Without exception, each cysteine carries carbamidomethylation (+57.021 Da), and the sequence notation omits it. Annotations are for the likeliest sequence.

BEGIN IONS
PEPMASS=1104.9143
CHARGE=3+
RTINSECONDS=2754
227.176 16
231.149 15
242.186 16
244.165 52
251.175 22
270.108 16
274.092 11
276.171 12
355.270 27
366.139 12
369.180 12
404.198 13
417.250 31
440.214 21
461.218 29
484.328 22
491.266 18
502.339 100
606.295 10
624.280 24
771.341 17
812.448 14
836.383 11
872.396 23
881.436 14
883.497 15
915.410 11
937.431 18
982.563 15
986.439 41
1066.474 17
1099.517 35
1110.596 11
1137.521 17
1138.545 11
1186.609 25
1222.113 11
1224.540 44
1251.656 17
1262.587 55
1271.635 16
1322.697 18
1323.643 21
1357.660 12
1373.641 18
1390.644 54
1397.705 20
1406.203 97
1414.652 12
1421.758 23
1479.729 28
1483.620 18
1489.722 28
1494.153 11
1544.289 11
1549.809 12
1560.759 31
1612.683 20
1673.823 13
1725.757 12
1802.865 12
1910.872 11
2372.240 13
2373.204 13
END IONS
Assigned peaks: b2 = 227.18; int IK = 242.19; y2 = 244.17; int PGD = 270.11; int KF = 276.17; b3 = 355.27; y3 = 404.20; int PGDVA = 440.21; y4 = 461.22; b4-18 = 484.33; b4 = 502.34; y5 = 624.28; y6 = 771.34; y7 = 872.40; y8 = 986.44; y9 = 1099.52; y20(2+) = 1186.61; y21(2+) = 1222.11; y10 = 1262.59; y22(2+) = 1271.64; y24(2+) = 1357.66; y11-17 = 1373.64; y11 = 1390.64; y25-17(2+) = 1397.71; y25(2+) = 1406.20; y26(2+) = 1479.73; y12 = 1489.72; y13 = 1560.76; y14 = 1673.82; y15 = 1802.87; y20 = 2372.24
Top hit: IIKFPGDVAPKTDKELAVQYLNTFYGCPK
Probability correct: 0.99
Alternative assignments: none
Modified residues: only the fixed ones; Monoisotopic mass: 3311.7264 Da; Intensity explained: 63%; Bonds covered: 21 of 28; Species: Homo sapiens; Stretches of unproven order: G6-D7, P10-K14, P28-K29

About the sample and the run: Organism(s): Homo sapiens. Conditions of this sample: strain: primary adipose-derived stem cells; medium: StemPro E8 serum- and albumin-free medium; time: 24 h preconditioning; method: nanoUPLC C18 reversed phase, Q Exactive Plus, positive mode, label-free. Fragmented by HCD.